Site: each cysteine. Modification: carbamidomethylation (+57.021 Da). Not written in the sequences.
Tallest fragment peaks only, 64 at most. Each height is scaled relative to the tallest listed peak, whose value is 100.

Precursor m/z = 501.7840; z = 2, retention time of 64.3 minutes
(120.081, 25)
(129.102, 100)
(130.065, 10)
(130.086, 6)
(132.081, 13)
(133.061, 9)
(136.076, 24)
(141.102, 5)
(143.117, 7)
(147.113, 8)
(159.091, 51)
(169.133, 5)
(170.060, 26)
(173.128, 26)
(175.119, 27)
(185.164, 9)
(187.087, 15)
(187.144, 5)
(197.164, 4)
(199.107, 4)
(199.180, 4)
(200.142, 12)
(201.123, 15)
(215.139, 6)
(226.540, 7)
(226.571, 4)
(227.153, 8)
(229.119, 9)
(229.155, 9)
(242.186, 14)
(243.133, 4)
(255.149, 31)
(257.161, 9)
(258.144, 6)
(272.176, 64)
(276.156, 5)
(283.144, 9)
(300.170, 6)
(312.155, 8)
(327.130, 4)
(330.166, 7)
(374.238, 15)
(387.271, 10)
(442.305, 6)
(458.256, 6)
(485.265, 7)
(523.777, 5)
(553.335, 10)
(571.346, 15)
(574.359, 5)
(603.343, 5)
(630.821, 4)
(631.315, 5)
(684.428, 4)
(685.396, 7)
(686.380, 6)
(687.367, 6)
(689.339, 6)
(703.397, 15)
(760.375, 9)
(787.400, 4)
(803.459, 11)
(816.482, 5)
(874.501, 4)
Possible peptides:
- WIESIKIN [highly likely]
PTMs: none
Chemical formula: C47H75N11O13
Mass error: -1.1 ppm
Share of listed intensity explained: 25%
Source protein: Periplasmic protein involved in polysaccharide export (Ferpe_0100, H9U9R9)
Observed mass: 1001.553 Da
Cleavage: one end was not made by the enzyme
Assignments:
ion	m/z
y1	133.06
imm W	159.09
y2-17	229.12
a2	272.18
b2	300.17
internal IES-18	312.16
internal IES	330.17
y3	374.24
internal SIKI	442.31
y5	574.36
y6	703.40
y7	816.48

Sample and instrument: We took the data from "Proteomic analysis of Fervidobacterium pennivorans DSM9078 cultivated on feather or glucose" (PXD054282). The biological material was derived from Fervidobacterium pennivorans DSM 9078. The sample: strain: DSM 9078; genome: CP003260. Proteolysis: trypsin. MS/MS acquired on Orbitrap Exploris 480.